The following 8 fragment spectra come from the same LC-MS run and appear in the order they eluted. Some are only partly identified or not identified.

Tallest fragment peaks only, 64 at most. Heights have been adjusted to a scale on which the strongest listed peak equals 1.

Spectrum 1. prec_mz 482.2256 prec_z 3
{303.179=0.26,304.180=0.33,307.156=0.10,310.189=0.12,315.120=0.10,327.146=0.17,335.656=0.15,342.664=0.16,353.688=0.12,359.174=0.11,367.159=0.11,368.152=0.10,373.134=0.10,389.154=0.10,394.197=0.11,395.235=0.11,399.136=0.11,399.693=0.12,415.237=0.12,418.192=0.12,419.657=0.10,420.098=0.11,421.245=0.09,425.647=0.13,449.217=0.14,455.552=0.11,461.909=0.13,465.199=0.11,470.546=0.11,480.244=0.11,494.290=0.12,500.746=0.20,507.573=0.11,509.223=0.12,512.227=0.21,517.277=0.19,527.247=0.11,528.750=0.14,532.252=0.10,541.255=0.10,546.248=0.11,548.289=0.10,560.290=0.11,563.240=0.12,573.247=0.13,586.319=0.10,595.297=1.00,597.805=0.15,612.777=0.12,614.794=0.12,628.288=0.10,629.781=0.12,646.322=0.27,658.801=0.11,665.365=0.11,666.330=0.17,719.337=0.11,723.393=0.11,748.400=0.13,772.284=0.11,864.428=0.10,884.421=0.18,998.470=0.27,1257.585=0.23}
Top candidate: WLM[Oxidation]NHTEVDQR (very likely, 90%)
PTMs: oxidation on M3
Calculated mass: 1443.6565 Da
Neutral mass: 1443.655 Da
Identified fragments:
y5: 646.322
y8: 998.470
y2: 303.179
y4: 517.277
y7: 884.421
y9++: 573.247
b9-NH3++: 563.240
y9-CH4SO++: 541.255

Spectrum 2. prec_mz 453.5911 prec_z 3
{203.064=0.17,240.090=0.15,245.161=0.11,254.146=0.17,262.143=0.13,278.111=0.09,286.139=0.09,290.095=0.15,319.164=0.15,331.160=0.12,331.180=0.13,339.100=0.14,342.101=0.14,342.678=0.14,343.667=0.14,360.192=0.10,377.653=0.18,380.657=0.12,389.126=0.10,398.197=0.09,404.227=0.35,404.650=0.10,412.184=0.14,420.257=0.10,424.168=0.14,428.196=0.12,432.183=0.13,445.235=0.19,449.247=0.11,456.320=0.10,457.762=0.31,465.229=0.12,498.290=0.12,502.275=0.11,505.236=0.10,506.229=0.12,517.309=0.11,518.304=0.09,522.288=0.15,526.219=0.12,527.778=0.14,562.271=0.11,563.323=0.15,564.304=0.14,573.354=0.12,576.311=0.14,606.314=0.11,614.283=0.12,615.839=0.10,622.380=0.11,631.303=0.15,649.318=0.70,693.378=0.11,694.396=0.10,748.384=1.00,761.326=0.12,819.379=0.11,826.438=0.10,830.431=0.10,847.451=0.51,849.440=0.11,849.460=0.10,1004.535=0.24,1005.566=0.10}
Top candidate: ILEGVVVSDKGDK (near certain, 99%)
PTMs: none
Calculated mass: 1357.7453 Da
Neutral mass: 1357.751 Da
Identified fragments:
y7: 748.384
y6: 649.318
y8: 847.451
y3: 319.164
y6-H2O: 631.303
y2: 262.143
internal-SDK: 331.160
y10++: 502.275
y8-NH3: 830.431
internal-EGV: 286.139

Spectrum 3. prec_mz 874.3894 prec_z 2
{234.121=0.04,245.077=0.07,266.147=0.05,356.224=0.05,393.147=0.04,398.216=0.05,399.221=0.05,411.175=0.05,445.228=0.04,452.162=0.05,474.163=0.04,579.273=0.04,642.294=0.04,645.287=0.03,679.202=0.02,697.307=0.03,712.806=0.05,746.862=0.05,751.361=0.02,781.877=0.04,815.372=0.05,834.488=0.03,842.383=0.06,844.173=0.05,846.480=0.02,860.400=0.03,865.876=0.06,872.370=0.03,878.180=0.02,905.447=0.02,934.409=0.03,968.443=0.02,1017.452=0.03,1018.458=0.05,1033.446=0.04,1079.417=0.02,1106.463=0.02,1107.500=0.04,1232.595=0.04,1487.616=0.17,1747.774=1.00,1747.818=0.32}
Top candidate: FIHDESFGTAAYM[Oxidation]DK (very likely, 90%)
PTMs: oxidation on M13
Calculated mass: 1746.7559 Da
Neutral mass: 1746.764 Da
Identified fragments:
y13: 1487.616
prec-CH4SO++: 842.383
prec-NH3++: 865.876
b3: 398.216
y7: 815.372
y5-CH4SO: 579.273
b5: 642.294
y8: 872.370
y10: 1106.463
y7-CH4SO: 751.361

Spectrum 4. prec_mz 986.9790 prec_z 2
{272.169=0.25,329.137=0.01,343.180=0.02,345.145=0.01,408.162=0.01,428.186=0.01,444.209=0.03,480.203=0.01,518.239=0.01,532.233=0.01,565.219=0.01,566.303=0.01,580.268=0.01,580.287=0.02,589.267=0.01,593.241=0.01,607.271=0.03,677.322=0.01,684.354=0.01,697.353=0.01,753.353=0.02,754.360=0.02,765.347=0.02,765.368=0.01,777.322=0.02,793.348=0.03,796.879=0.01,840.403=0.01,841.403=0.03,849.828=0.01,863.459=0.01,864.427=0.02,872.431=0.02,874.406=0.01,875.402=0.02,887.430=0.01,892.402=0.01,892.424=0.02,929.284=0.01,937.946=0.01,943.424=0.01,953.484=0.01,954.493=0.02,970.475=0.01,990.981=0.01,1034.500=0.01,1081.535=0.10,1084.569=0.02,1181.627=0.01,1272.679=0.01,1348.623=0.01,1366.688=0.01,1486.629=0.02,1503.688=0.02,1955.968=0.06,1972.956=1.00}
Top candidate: VTNEYWVGALSGAHTDPR (very likely, 90%)
PTMs: none
Calculated mass: 1971.9439 Da
Neutral mass: 1971.943 Da
Identified fragments:
prec: 1972.956
y2: 272.169
y11: 1081.535
b6: 793.348
b4: 444.209
b5: 607.271
y7: 753.353
a7: 864.427
b7: 892.424
b7-NH3: 875.402
y9: 953.484
y8: 840.403
y14++: 765.368
b5-H2O: 589.267
y13: 1366.688
b7-H2O: 874.406

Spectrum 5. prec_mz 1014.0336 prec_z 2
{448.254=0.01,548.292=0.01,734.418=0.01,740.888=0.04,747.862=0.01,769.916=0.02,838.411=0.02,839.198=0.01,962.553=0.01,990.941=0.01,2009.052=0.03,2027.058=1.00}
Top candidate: AFASLGPHGVEIDGSTVTLR (toss-up, 60%)
Neutral mass: 2026.053 Da
Identified fragments:
prec: 2027.058
y14++: 740.888
b9: 838.411

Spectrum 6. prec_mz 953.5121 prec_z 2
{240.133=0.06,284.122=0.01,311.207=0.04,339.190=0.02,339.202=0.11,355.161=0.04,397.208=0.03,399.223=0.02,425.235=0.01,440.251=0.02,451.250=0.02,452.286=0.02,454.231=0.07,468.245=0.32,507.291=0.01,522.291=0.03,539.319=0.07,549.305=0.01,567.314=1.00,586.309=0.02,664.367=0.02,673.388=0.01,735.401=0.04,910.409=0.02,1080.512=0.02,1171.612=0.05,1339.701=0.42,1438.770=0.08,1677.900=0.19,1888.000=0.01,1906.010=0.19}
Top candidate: LDPAAVPAPTNWNEAVLK (very likely, 90%)
PTMs: none
Calculated mass: 1904.9996 Da
Neutral mass: 1905.010 Da
Identified fragments:
b6: 567.314
y12: 1339.701
b5: 468.245
prec: 1906.010
y16: 1677.900
internal-PAAV: 339.202
y13: 1438.770
a6: 539.319
internal-PAA: 240.133
y10: 1171.612
internal-DPAA: 355.161
b8: 735.401
b4: 397.208
a5: 440.251
y10++: 586.309
b7: 664.367
internal-DPA: 284.122
internal-PAAVPA: 507.291
b6-H2O: 549.305
y6: 673.388

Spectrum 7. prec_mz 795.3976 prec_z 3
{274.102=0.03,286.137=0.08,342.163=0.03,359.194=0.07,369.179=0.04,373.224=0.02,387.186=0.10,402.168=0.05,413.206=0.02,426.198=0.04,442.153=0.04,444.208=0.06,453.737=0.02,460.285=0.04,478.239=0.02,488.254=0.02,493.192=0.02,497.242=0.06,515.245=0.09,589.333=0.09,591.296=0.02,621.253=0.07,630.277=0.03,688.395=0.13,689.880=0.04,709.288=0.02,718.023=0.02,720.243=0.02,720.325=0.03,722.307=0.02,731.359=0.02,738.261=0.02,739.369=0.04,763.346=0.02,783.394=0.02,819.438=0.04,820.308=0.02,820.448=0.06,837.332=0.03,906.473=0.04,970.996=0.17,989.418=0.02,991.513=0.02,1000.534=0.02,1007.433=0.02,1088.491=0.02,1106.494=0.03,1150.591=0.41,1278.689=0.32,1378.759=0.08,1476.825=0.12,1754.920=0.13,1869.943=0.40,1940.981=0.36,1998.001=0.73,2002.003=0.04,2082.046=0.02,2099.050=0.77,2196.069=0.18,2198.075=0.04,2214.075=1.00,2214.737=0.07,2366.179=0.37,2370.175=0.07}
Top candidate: GLDTGADDYVVKPFSMVELTAR (near certain, 99%)
PTMs: none
Calculated mass: 2383.1730 Da
Neutral mass: 2383.171 Da
Identified fragments:
y20: 2214.075
y19: 2099.050
y18: 1998.001
y10: 1150.591
y16: 1869.943
y17: 1940.981
y11: 1278.689
y20-H2O: 2196.069
y17++: 970.996
y15: 1754.920
y6: 688.395
y13: 1476.825
b4: 387.186
b6: 515.245
y5: 589.333
b3: 286.137
a4: 359.194
y14++: 820.448
b6-H2O: 497.242
b5: 444.208
y4: 460.285
y7: 819.438
b4-H2O: 369.179
y8: 906.473
b5-H2O: 426.198
b7: 630.277
internal-DTG: 274.102
b11: 1106.494
b10: 1007.433
internal-KPF: 373.224
b10-H2O: 989.418
b11-H2O: 1088.491
y19-NH3: 2082.046
y8++: 453.737
internal-DDYV: 493.192
b14-NH3++: 731.359

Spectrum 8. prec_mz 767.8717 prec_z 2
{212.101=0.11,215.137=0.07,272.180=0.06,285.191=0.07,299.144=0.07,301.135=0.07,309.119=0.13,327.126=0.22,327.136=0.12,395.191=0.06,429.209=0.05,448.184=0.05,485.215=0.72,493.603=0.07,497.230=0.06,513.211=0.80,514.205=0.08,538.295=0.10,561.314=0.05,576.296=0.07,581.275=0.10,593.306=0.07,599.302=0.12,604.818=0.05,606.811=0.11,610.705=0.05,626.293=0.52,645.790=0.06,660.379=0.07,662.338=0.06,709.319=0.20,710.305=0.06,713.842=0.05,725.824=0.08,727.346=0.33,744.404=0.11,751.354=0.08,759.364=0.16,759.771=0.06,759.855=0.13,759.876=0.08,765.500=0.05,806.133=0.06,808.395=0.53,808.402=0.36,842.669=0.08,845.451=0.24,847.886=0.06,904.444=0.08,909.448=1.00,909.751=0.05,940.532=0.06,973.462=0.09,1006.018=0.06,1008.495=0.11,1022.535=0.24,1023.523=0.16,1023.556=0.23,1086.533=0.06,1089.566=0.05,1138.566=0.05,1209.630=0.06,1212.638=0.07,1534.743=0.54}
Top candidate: DPNWITPLFM[Oxidation]ER (very likely, 90%)
PTMs: oxidation on M10
Calculated mass: 1533.7286 Da
Neutral mass: 1533.729 Da
Identified fragments:
y7: 909.448
b4: 513.211
a4: 485.215
prec: 1534.743
b5: 626.293
y6: 808.402
b6: 727.346
y8: 1022.535
y7-CH4SO: 845.451
b3: 327.126
b6-H2O: 709.319
prec-NH3++: 759.364
b3-H2O: 309.119
y6-CH4SO: 744.404
internal-PN: 212.101
internal-IT: 215.137
b6-NH3: 710.305
y9++: 604.818

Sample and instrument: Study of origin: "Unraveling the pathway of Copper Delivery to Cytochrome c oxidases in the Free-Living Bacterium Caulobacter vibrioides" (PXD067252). The sample is from Caulobacter vibrioides NA1000. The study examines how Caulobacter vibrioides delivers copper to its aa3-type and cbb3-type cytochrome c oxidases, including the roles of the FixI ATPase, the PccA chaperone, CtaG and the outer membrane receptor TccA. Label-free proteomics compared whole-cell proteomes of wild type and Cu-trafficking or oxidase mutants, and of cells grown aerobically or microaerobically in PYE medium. Conditions of this sample: strain: NA1000; material: whole cells. Digestion enzyme: trypsin. Measurements were performed with timsTOF Pro as the instrument.